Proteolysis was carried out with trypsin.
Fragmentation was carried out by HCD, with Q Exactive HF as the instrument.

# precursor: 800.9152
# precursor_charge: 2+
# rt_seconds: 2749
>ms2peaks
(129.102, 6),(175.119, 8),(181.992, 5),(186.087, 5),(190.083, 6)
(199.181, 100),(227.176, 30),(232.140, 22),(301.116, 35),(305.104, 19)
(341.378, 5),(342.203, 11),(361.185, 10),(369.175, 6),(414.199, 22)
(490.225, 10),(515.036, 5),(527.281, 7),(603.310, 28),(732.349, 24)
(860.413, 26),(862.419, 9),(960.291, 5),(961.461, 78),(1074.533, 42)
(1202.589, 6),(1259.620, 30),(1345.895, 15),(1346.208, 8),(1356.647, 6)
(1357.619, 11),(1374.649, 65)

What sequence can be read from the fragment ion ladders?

Since the precursor at m/z 800.9152 has charge 2+, its neutral mass is 1599.816 Da.

Series: y; read from: C-terminus; start: water plus a proton (19.018):
y1 175.119: +156.101 = R
y2 232.140: +57.021 = G
y3 361.185: +129.045 = E
y4 490.225: +129.040 = E
y5 603.310: +113.085 = L/I
y6 732.349: +129.039 = E
y7 860.413: +128.064 = Q
y8 961.461: +101.048 = T
y9 1074.533: +113.072 = L/I
y10 1202.589: +128.056 = Q
y11 1259.620: +57.031 = G
y12 1374.649: +115.029 = D
Taking the last y ion from MH+ leaves 226.17 = perhaps L/I + L/I

For the b series, read from the N-terminus and start from a proton (1.007):
b2 227.176: +226.169 = perhaps L/I + L/I
b3 342.203: +115.027 = D
b5 527.281: +185.078 = a gap, perhaps A + N, or G + Q

The steps fix [226.169 Da]DGQLTQELEEGR, where a mass stands for residues that they leave open. Each L may be isoleucine.

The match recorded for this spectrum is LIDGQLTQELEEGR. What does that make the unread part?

LI weighs 226.168, for the gap of 226.169.
The peptide's calculated mass is 1599.810 Da.

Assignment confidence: almost certain
Interpreted peaks: y1 175.12, internal GQ 186.09, a2 199.18, b2 227.18, y2 232.14, internal DGQ 301.12, b3 342.20, y3 361.19, internal IDGQ 414.20, y4 490.23, b5 527.28, y5 603.31, y6 732.35, y7 860.41, y8 961.46, y9 1074.53, y10 1202.59, y11 1259.62, y12-H2O 1356.65, y12-NH3 1357.62, y12 1374.65